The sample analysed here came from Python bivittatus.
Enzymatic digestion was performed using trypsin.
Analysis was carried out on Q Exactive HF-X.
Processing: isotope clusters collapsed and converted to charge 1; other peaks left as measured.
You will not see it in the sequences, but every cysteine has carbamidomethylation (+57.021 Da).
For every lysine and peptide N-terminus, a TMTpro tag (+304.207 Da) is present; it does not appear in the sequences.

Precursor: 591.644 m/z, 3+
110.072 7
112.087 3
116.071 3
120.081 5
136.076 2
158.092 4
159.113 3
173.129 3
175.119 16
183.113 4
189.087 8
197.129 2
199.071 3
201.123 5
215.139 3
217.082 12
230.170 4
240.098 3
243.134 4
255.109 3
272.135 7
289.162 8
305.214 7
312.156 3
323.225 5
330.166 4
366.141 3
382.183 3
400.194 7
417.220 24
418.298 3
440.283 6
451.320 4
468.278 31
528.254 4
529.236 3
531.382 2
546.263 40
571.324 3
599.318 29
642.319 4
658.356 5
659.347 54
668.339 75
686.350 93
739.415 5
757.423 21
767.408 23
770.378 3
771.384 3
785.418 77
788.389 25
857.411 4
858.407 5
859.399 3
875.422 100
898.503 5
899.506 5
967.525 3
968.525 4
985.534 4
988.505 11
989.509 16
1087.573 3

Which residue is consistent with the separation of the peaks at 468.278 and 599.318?
The difference is 131.040, which corresponds to methionine (M), residue mass 131.040.

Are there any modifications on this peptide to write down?
No.

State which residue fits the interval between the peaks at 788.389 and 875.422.
The residue mass of serine (S) is 87.032, which matches the gap of 87.033.

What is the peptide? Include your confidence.
1. YMSVISELEQNR	0.99

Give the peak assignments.
* 875.422 = y7
* 686.350 = b3
* 785.418 = b4
* 668.339 = b3-H2O
* 659.347 = y5
* 546.263 = y4
* 468.278 = b1
* 599.318 = b2
* 788.389 = y6
* 417.220 = y3
* 767.408 = b4-H2O
* 757.423 = a4
* 175.119 = y1
* 217.082 = int(SE)
* 988.505 = y8
* 289.162 = y2
* 189.087 = int(SE-CO)
* 272.135 = y2-NH3
* 400.194 = y3-NH3
* 305.214 = whole tag
* 440.283 = a1
* 201.123 = int(IS)
* 899.506 = b5 iso1
* 658.356 = a3
* 898.503 = b5
* 243.134 = int(EL)
* 183.113 = int(IS-H2O)
* 985.534 = b6
* 857.411 = y7-H2O
* 158.092 = y1-NH3
* 642.319 = y5-NH3
* 528.254 = y4-H2O
* 330.166 = int(ISE)
* 312.156 = int(ISE-H2O)
* 173.129 = int(IS-CO)
* 199.071 = int(SE-H2O)
* 571.324 = a2
* 112.087 = Imm-R-NH3
* 529.236 = y4-NH3
* 967.525 = b6-H2O
* 770.378 = y6-H2O
* 215.139 = int(EL-CO)
* 1087.573 = y9
* 136.076 = Imm-Y

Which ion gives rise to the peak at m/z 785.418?
The ion b4 accounts for m/z 785.418: the first 4 residues (YMSV), charge 1+.

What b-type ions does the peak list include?
b1, b2, b3, b4, b5 and b6.

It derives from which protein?
ATP synthase mitochondrial F1 complex assembly factor 1 (ATPAF1, A0A9F2R4A2), residues 347 to 358.

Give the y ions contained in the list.
y1, y2, y3, y4, y5, y6, y7, y8 and y9.